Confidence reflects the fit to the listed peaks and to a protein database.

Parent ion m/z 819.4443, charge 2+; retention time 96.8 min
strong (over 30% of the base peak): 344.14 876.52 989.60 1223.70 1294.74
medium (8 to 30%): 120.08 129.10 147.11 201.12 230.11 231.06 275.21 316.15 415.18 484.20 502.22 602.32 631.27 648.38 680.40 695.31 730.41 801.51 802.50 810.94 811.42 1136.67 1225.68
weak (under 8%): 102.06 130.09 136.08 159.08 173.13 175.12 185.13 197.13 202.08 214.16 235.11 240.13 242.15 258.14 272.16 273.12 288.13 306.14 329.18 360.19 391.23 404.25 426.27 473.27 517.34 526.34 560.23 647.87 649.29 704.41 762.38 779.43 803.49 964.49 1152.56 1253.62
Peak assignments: 102.06 = E immonium, 120.08 = F immonium, 129.10 = y1-H2O, 130.09 = y1-NH3, 136.08 = Y immonium, 147.11 = y1, 159.08 = internal-AS, 185.13 = internal-IA, 197.13 = internal-PV, 231.06 = b2, 235.11 = internal-SF, 240.13 = internal-EK-H2O, 258.14 = internal-EK, 272.16 = internal-IAS, 275.21 = y2, 288.13 = internal-ASF-H2O, 306.14 = internal-ASF, 316.15 = a3, 344.14 = b3, 360.19 = internal-PVY, 404.25 = y3, 415.18 = b4, 473.27 = internal-LPVY, 484.20 = b5-H2O, 502.22 = b5, 517.34 = y4, 602.32 = internal-PVYLE, 631.27 = b6-H2O, 647.87 = y11++, 649.29 = b6, 680.40 = y5, 704.41 = y12++, 730.41 = internal-PVYLEK, 876.52 = y7, 989.60 = y8, 1136.67 = y9, 1223.70 = y10, 1294.74 = y11
Ranking:
1. DDIASFLPVYLEKK (prob. 0.99)
Chemical formula: C77H120N16O23
Theoretical neutral mass: 1636.8712 Da
Matched intensity: 73%
Cleavages seen: 11 of 13
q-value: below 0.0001
Neutral mass: 1636.874 Da

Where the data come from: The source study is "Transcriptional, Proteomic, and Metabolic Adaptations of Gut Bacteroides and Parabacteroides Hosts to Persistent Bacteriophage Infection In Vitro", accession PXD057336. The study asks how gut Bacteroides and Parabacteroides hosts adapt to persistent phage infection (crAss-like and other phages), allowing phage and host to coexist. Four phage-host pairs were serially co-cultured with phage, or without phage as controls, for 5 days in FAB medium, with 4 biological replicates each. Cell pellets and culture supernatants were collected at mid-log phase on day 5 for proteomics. Enzyme used for proteolysis: trypsin. MS instrument: Orbitrap Exploris 480 | fragmentation: HCD.